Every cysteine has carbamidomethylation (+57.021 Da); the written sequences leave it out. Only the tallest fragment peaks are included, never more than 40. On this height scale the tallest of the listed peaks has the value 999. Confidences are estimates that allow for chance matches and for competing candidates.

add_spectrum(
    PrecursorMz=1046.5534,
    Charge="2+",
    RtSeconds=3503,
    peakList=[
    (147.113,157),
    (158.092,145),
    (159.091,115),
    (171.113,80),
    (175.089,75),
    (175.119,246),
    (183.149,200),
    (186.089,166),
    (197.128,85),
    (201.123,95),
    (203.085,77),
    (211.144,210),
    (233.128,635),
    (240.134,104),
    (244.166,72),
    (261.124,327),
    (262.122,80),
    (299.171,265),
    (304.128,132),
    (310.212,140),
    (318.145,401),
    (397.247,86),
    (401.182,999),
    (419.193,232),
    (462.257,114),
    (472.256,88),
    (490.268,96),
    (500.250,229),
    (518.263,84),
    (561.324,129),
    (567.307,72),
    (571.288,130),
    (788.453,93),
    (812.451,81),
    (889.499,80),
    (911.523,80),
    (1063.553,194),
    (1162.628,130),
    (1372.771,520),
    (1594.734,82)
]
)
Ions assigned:
y1 147.113
a2 175.089
b2 203.085
internal VPI 310.212
internal PYG 318.145
internal PIVS 397.247
internal PYGT 419.193
y4 462.257
internal PYGTV 518.263
y5 561.324
y8 788.453
y9 889.499
y11 1063.553
y12 1162.628
y14 1372.771
Best match: AMPYGTVPIVSSTGGLVDTVK
How sure: good, 90%
Calculated monoisotopic mass: 2091.0922 Da
Precursor mass error: +0.0 ppm
Matched intensity: 34%
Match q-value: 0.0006
Precursor neutral mass: 2091.092 Da
Cleavage: one end was not made by the enzyme
Order not fixed by the main ion series: A1-M2, P3-V7, P8-I9, G14-L16, D18-V20

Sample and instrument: Protease used: trypsin. The method of fragmentation was HCD.